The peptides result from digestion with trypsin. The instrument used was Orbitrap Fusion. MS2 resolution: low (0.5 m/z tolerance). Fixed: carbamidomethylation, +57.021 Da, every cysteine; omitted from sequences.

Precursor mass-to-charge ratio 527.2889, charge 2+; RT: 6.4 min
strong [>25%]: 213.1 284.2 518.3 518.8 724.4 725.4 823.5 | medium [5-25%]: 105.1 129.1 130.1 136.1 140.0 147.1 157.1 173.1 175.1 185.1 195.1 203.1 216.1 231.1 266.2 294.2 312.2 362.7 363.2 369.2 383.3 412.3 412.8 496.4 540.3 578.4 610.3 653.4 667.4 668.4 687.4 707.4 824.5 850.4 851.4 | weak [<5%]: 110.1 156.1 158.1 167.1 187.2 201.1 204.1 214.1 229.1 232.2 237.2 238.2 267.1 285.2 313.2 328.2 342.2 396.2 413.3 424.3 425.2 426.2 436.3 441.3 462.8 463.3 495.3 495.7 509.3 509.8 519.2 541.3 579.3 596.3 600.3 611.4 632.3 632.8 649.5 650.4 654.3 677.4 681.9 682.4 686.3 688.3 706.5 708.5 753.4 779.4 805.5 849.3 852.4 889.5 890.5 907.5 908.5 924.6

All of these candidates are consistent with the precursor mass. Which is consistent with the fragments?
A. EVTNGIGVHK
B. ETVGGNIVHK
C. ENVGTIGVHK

The answer is ETVGGNIVHK, option B. Count the b and y ions that match: 11 for A, 14 for B and 7 for C.

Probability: 0.99
Explained peaks:
* 724.4 = y7+
* 725.4 = y7+ isotope
* 823.5 = y8+
* 284.2 = y2+
* 213.1 = b2-H2O+
* 518.3 = p-H2O++
* 824.5 = y8+ isotope
* 266.2 = y2-H2O+
* 203.1 = a2+
* 667.4 = y6+
* 412.3 = y8++
* 231.1 = b2+
* 312.2 = b3-H2O+
* 362.7 = y7++
* 147.1 = y1+
* 130.1 = y1-NH3+
* 383.3 = y3+
* 653.4 = b7-H2O+
* 496.4 = y4+
* 668.4 = y6+ isotope
* 707.4 = y7-NH3+
* 540.3 = b6-H2O+
* 129.1 = y1-H2O+
* 369.2 = b4-H2O+
* 610.3 = y5+
* 110.1 = immonium H
* 426.2 = b5-H2O+
* 889.5 = b9-H2O+
* 753.4 = b8-NH3+
* 708.5 = y7-NH3+ isotope
* 924.6 = y9+